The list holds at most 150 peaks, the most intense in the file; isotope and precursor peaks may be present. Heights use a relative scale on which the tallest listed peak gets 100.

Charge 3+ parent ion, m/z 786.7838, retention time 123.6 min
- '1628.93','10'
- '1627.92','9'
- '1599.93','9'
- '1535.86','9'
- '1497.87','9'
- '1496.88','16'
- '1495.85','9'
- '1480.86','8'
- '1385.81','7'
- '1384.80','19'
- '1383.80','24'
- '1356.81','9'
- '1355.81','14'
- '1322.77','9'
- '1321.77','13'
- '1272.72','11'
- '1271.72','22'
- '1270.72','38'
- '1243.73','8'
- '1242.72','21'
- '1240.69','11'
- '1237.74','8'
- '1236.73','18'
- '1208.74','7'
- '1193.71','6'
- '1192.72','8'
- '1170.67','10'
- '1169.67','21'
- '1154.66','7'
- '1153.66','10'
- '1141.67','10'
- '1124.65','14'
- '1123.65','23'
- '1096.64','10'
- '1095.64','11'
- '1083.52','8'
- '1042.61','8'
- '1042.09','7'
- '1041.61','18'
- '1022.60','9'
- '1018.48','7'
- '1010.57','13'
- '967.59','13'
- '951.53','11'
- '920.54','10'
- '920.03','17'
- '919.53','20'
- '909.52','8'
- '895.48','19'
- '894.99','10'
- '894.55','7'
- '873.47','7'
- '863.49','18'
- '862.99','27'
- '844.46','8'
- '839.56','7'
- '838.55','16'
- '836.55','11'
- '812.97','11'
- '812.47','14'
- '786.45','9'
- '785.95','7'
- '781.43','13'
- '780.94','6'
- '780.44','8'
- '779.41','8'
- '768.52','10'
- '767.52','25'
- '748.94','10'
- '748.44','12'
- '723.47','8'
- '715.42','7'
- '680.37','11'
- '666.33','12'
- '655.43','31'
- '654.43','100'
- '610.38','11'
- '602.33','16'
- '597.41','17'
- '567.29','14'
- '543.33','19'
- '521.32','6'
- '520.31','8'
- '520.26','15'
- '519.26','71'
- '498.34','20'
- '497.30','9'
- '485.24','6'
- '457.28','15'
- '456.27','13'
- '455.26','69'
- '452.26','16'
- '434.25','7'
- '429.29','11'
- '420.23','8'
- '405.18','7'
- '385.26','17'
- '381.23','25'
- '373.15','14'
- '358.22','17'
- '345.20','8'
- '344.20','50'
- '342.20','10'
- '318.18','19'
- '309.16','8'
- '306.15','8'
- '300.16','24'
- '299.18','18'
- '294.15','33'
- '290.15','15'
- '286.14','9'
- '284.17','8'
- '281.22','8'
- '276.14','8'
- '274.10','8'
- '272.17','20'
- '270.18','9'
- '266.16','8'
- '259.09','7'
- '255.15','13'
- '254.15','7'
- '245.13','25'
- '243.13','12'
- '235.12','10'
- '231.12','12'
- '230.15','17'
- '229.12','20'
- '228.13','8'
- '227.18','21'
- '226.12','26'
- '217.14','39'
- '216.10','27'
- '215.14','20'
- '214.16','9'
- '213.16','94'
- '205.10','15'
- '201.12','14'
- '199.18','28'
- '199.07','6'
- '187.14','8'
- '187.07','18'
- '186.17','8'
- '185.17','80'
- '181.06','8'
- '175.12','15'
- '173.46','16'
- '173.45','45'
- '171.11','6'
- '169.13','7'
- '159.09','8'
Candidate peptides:
  LVMLLTGAPSIRDVILFPQM(ox)K | 99%
Modified residues: oxidation on M20; Chemical formula: C108H184N26O28S2; Share of listed intensity explained: 33%; Protein: Lysine--tRNA ligase (lysS, Q8RG52); Observed mass: 2357.330 Da
Ion assignments: b2 = 213.16, a2 = 185.17, y4 = 519.26, y4-CH4SO = 455.26, b3 = 344.20, y2 = 294.15, y16-CH4SO++ = 862.99, internal GAP = 226.12, y17-CH4SO++ = 919.53, y16-CH4SO++ 13C = 863.49, y17-CH4SO++ 13C = 920.03, y2-CH4SO = 230.15, internal MLL = 358.22, y5-CH4SO = 602.33, y4 13C = 520.26, b4 = 457.28, y15-CH4SO++ = 812.47, internal PQM(ox) = 373.15, y4-CH4SO 13C = 456.27, y13-CH4SO++ = 748.44, y5 = 666.33, y15-CH4SO++ 13C = 812.97, y17++ = 951.53, a4 = 429.29, y13-CH4SO++ 13C = 748.94, y16++ = 894.99, y17-CH4SO++ 13C2 = 920.54, b2 13C = 214.16, a2 13C = 186.17, y13++ = 780.44, b3 13C = 345.20, y2-H2O = 276.14, y15++ = 844.46, y6 = 779.41, y3-NH3 = 405.18, y6-CH4SO = 715.42, y13++ 13C = 780.94

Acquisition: The analysed material came from Fusobacterium nucleatum subsp. nucleatum ATCC 23726. Experimental condition: strain: ATCC 23726; material: cells; genome: NZ_CP028109.1. The proteins underwent trypsin digestion. Run on Orbitrap Fusion, fragmented with HCD.